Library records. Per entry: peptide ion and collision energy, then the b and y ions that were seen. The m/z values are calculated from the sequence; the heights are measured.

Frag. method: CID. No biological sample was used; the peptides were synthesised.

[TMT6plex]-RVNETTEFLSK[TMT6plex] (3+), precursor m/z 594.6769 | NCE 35
300.195|3.0 b(3)²⁺
364.716|11.0 b(4)²⁺
376.276|21.0 y(1)
386.271|1.0 b(1)
415.240|6.0 b(5)²⁺
463.308|100.0 y(2)
465.764|11.0 b(6)²⁺
485.340|1.0 b(2)
530.285|79.0 b(7)²⁺
576.392|50.0 y(3)
603.819|69.0 b(8)²⁺
660.361|67.0 b(9)²⁺
703.878|17.0 b(10)²⁺
723.460|35.0 y(4)
728.425|2.0 b(4)
829.473|3.0 b(5)
852.503|8.0 y(5)
930.521|3.0 b(6)
953.551|4.0 y(6)
1054.598|4.0 y(7)
1059.563|12.0 b(7)
1206.632|6.0 b(8)
1319.716|1.0 b(9)

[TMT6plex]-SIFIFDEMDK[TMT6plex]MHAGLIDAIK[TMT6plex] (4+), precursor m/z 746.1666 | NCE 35
376.276|26.0 y(1)
430.286|2.0 b(2)
489.360|27.0 y(2)
552.341|4.0 y(11)³⁺
560.397|32.0 y(3)
577.355|5.0 b(3)
583.858|5.0 y(9)²⁺
590.683|1.0 y(12)³⁺
634.363|4.0 y(13)³⁺
649.379|3.0 y(10)²⁺
651.672|11.0 b(12)³⁺
675.424|100.0 y(4)
677.378|14.0 y(14)³⁺
690.439|12.0 b(4)
694.358|56.0 b(14)³⁺
715.720|5.0 y(15)³⁺
732.053|100.0 b(15)³⁺
764.743|4.0 y(16)³⁺
769.748|39.0 b(16)³⁺
788.508|27.0 y(5)
802.437|4.0 y(17)³⁺
808.090|62.0 b(17)³⁺
828.008|3.0 y(11)²⁺
831.769|74.0 b(18)³⁺
837.507|3.0 b(5)
842.955|9.0 b(10)²⁺
851.460|2.0 y(18)³⁺
869.464|30.0 b(19)³⁺
885.521|4.0 y(12)²⁺
889.155|1.0 y(19)³⁺
901.592|5.0 y(6)
908.475|32.0 b(11)²⁺
951.041|1.0 y(13)²⁺
952.534|13.0 b(6)
958.613|16.0 y(7)
977.004|14.0 b(12)²⁺
1012.523|3.0 b(13)²⁺
1015.563|2.0 y(14)²⁺
1029.651|8.0 y(8)
1041.034|7.0 b(14)²⁺
1081.577|4.0 b(7)
1097.576|3.0 b(15)²⁺
1146.610|1.0 y(16)²⁺
1212.617|1.0 b(8)
1327.644|4.0 b(9)

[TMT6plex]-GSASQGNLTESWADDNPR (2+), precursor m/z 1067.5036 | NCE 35
374.224|9.0 b(2)
386.215|64.0 y(3)
445.261|19.0 b(3)
501.242|49.0 y(4)
532.293|11.0 b(4)
616.269|8.0 y(5)
660.351|17.0 b(5)
687.306|11.0 y(6)
709.321|2.0 y(12)²⁺
717.373|14.0 b(6)
831.416|28.0 b(7)
845.377|2.0 y(15)²⁺
873.385|16.0 y(7)
944.500|37.0 b(8)
960.417|65.0 y(8)
1045.548|37.0 b(9)
1089.460|7.0 y(9)
1174.590|69.0 b(10)
1190.507|44.0 y(10)
1261.622|19.0 b(11)
1303.591|18.0 y(11)
1417.634|15.0 y(12)
1447.702|11.0 b(12)
1474.656|42.0 y(13)
1518.739|15.0 b(13)
1602.714|9.0 y(14)
1633.766|77.0 b(14)
1689.746|19.0 y(15)
1748.792|100.0 b(15)
1760.783|6.0 y(16)
1847.815|3.0 y(17)
1862.835|19.0 b(16)

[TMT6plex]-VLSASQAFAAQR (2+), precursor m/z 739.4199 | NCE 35
303.178|2.0 y(2)
329.239|51.0 b(1)
374.215|4.0 y(3)
442.323|36.0 b(2)
445.252|10.0 y(4)
529.355|25.0 b(3)
575.304|3.0 y(11)²⁺
592.320|12.0 y(5)
600.392|22.0 b(4)
663.357|15.0 y(6)
687.424|12.0 b(5)
791.416|11.0 y(7)
815.482|15.0 b(6)
878.448|32.0 y(8)
886.520|32.0 b(7)
949.485|27.0 y(9)
1033.588|25.0 b(8)
1036.517|70.0 y(10)
1104.625|24.0 b(9)
1149.601|100.0 y(11)
1175.662|15.0 b(10)
1303.721|12.0 b(11)

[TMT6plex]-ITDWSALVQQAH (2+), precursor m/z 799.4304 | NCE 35
227.114|2.0 y(2)
343.254|5.0 b(1)
355.172|3.0 y(3)
427.230|2.0 y(8)²⁺
444.302|4.0 b(2)
483.231|7.0 y(4)
559.329|56.0 b(3)
582.299|12.0 y(5)
695.383|8.0 y(6)
745.408|12.0 b(4)
766.421|7.0 y(7)
832.440|15.0 b(5)
853.453|5.0 y(8)
903.477|58.0 b(6)
1016.561|80.0 b(7)
1039.532|40.0 y(9)
1115.630|100.0 b(8)
1154.559|3.0 y(10)
1243.688|38.0 b(9)
1255.607|11.0 y(11)
1371.747|33.0 b(10)
1442.784|71.0 b(11)

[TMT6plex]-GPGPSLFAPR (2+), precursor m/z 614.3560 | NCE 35
175.119|2.0 y(1)
272.172|12.0 y(2)
287.192|40.0 b(1)
343.209|7.0 y(3)
384.244|2.0 b(2)
394.227|2.0 y(7)²⁺
422.737|2.0 y(8)²⁺
441.266|16.0 b(3)
471.264|4.0 y(9)²⁺
490.277|11.0 y(4)
538.319|1.0 b(4)
603.361|6.0 y(5)
625.351|13.0 b(5)
690.393|3.0 y(6)
738.435|44.0 b(6)
787.446|22.0 y(7)
844.468|15.0 y(8)
885.503|45.0 b(7)
941.520|79.0 y(9)
956.540|100.0 b(8)
1053.593|10.0 b(9)

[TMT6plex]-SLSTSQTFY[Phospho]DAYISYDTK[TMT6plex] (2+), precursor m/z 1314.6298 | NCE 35
376.276|10.0 y(1)
430.286|10.0 b(2)
477.323|64.0 y(2)
517.318|10.0 b(3)
592.350|20.0 y(3)
618.366|17.0 b(4)
705.398|13.0 b(5)
755.414|21.0 y(4)
833.457|26.0 b(6)
842.446|69.0 y(5)
847.881|4.0 y(11)²⁺
898.405|8.0 y(12)²⁺
934.504|15.0 b(7)
955.530|57.0 y(6)
962.434|10.0 y(13)²⁺
1005.950|12.0 y(14)²⁺
1056.474|9.0 y(15)²⁺
1081.573|19.0 b(8)
1099.990|5.0 y(16)²⁺
1118.593|33.0 y(7)
1156.532|4.0 y(17)²⁺
1189.630|100.0 y(8)
1304.657|12.0 y(9)
1324.602|8.0 b(9)
1439.629|58.0 b(10)
1510.666|14.0 b(11)
1547.687|22.0 y(10)
1673.730|30.0 b(12)
1694.755|15.0 y(11)
1786.814|36.0 b(13)
1795.803|18.0 y(12)
1923.861|3.0 y(13)

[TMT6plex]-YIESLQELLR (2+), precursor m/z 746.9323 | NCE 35
288.203|5.0 y(2)
329.698|1.0 y(5)²⁺
386.240|2.0 y(6)²⁺
393.234|63.0 b(1)
401.287|41.0 y(3)
506.318|41.0 b(2)
530.330|9.0 y(4)
635.360|77.0 b(3)
658.388|11.0 y(5)
722.392|44.0 b(4)
771.472|17.0 y(6)
835.476|42.0 b(5)
858.504|97.0 y(7)
963.535|27.0 b(6)
987.547|78.0 y(8)
1092.578|73.0 b(7)
1100.631|100.0 y(9)
1205.661|34.0 b(8)
1318.746|25.0 b(9)

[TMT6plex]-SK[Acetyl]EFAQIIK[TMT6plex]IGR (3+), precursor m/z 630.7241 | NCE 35
232.140|6.0 y(2)
308.679|2.0 b(3)²⁺
317.202|6.0 b(1)
345.224|11.0 y(3)
351.745|7.0 y(4)²⁺
382.213|23.0 b(4)²⁺
408.287|8.0 y(5)²⁺
417.732|14.0 b(5)²⁺
464.829|14.0 y(6)²⁺
481.761|5.0 b(6)²⁺
487.308|20.0 b(2)
528.858|20.0 y(7)²⁺
538.303|9.0 b(7)²⁺
564.377|11.0 y(8)²⁺
616.350|82.0 b(3)
637.911|32.0 y(9)²⁺
702.482|45.0 y(4)
763.419|41.0 b(4)
773.474|81.0 b(9)²⁺
787.485|38.0 y(11)²⁺
815.566|39.0 y(5)
830.016|18.0 b(10)²⁺
834.456|27.0 b(5)
858.527|100.0 b(11)²⁺
928.651|14.0 y(6)
962.514|37.0 b(6)
1056.709|8.0 y(7)
1075.599|13.0 b(7)
1127.746|4.0 y(8)
1188.683|4.0 b(8)
1274.815|2.0 y(9)
1403.857|2.0 y(10)

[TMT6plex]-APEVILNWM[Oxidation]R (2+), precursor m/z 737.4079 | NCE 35
301.207|86.0 b(1)
508.234|4.0 y(3)
527.303|33.0 b(3)
587.308|10.0 y(9)²⁺
622.277|8.0 y(4)
626.371|28.0 b(4)
848.445|9.0 y(6)
852.539|21.0 b(6)
947.513|18.0 y(7)
966.582|17.0 b(7)
1076.556|1.0 y(8)
1152.661|8.0 b(8)
1173.609|100.0 y(9)
1299.697|5.0 b(9)

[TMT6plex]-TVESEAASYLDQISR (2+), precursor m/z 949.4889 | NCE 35
331.218|12.0 b(1)
375.235|2.0 y(3)
430.286|15.0 b(2)
503.294|82.0 y(4)
559.329|38.0 b(3)
618.321|11.0 y(5)
646.361|10.0 b(4)
731.405|9.0 y(6)
775.404|40.0 b(5)
846.441|35.0 b(6)
894.468|11.0 y(7)
917.478|49.0 b(7)
981.500|29.0 y(8)
1004.510|19.0 b(8)
1052.537|27.0 y(9)
1123.574|38.0 y(10)
1167.573|9.0 b(9)
1252.617|14.0 y(11)
1280.657|15.0 b(10)
1339.649|52.0 y(12)
1395.684|100.0 b(11)
1468.691|26.0 y(13)
1523.743|9.0 b(12)
1567.760|25.0 y(14)
1636.827|5.0 b(13)
1723.859|8.0 b(14)

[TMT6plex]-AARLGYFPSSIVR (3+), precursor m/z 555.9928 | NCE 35
175.119|11.8 y(1)
264.676|7.1 b(3)²⁺
274.187|1.2 y(2)
301.207|3.5 b(1)
321.218|2.4 b(4)²⁺
329.698|12.9 y(6)²⁺
349.729|3.5 b(5)²⁺
372.244|4.7 b(2)
387.271|3.5 y(3)
403.232|3.5 y(7)²⁺
431.261|8.2 b(6)²⁺
474.303|8.2 y(4)
484.764|4.7 y(8)²⁺
504.795|21.2 b(7)²⁺
513.274|12.9 y(9)²⁺
528.346|10.6 b(3)
561.336|9.4 y(5)
596.837|12.9 b(9)²⁺
640.353|85.9 b(10)²⁺
641.430|15.3 b(4)
647.867|4.7 y(11)²⁺
658.388|64.7 y(6)
683.385|34.1 y(12)²⁺
696.896|100.0 b(11)²⁺
698.451|14.1 b(5)
746.430|78.8 b(12)²⁺
805.457|11.8 y(7)
861.514|1.2 b(6)
968.520|2.4 y(8)
1008.583|2.4 b(7)
1025.542|3.5 y(9)
1138.625|2.4 y(10)
1279.700|2.4 b(10)

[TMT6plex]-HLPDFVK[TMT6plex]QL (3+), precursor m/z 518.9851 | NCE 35
260.160|6.0 y(2)
346.700|18.0 b(4)²⁺
367.229|4.0 b(1)
420.234|36.0 b(5)²⁺
432.281|52.0 y(5)²⁺
469.768|32.0 b(6)²⁺
480.313|16.0 b(2)
538.321|12.0 y(7)²⁺
617.418|42.0 y(3)
648.397|100.0 b(7)²⁺
692.393|6.0 b(4)
712.427|8.0 b(8)²⁺
716.487|6.0 y(4)
839.461|6.0 b(5)
863.555|4.0 y(5)

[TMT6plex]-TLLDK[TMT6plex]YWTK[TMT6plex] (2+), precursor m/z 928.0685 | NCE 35
331.218|7.0 b(1)
376.276|13.0 y(1)
444.302|10.0 b(2)
477.323|12.0 y(2)
557.386|9.0 b(3)
592.366|100.0 y(5)²⁺
596.871|3.0 b(6)²⁺
649.879|7.0 y(6)²⁺
663.403|21.0 y(3)
672.413|64.0 b(4)
689.910|8.0 b(7)²⁺
706.421|7.0 y(7)²⁺
740.434|5.0 b(8)²⁺
762.963|5.0 y(8)²⁺
826.466|16.0 y(4)
1029.671|17.0 b(5)
1183.724|58.0 y(5)
1192.734|15.0 b(6)
1298.751|13.0 y(6)
1378.813|10.0 b(7)
1411.835|10.0 y(7)
1479.861|7.0 b(8)
1524.919|6.0 y(8)